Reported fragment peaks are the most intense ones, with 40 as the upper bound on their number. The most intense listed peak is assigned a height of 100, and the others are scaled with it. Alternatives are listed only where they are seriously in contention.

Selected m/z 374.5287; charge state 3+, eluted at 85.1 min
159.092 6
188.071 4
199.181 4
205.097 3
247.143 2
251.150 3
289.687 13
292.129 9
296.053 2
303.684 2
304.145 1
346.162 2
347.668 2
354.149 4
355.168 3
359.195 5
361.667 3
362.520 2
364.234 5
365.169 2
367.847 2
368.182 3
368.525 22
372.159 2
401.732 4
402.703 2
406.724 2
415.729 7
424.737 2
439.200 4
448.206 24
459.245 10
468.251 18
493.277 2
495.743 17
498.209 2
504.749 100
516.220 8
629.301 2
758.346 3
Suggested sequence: IIHEISHSW
Assignment confidence: firm, 99%
Modified residues: none
Error: -2.0 ppm
Intensity explained: 76%
Taxon: Homo sapiens
Fragment ions: 159.092: immonium W; 199.181: a2; 205.097: y1; 247.143: b4^2+; 251.150: int. IH; 292.129: y2; 303.684: b5^2+; 364.234: b3; 368.525: p-H2O^3+; 406.724: b7-H2O^2+; 415.729: b7^2+; 439.200: y7-H2O^2+; 448.206: y7^2+; 459.245: b8^2+; 493.277: b4; 495.743: y8-H2O^2+; 498.209: y4-H2O; 504.749: y8^2+; 516.220: y4; 629.301: y5; 758.346: y6

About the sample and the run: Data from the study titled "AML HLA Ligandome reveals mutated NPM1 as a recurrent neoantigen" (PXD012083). Sample from Homo sapiens. Sample details: material: peripheral blood mononuclear cells; clinical group: acute myeloid leukemia; extract: HLA-bound peptides (immunoprecipitation). Was there a digestion step? No, the peptides were measured without protease treatment. The spectra were recorded with CID fragmentation.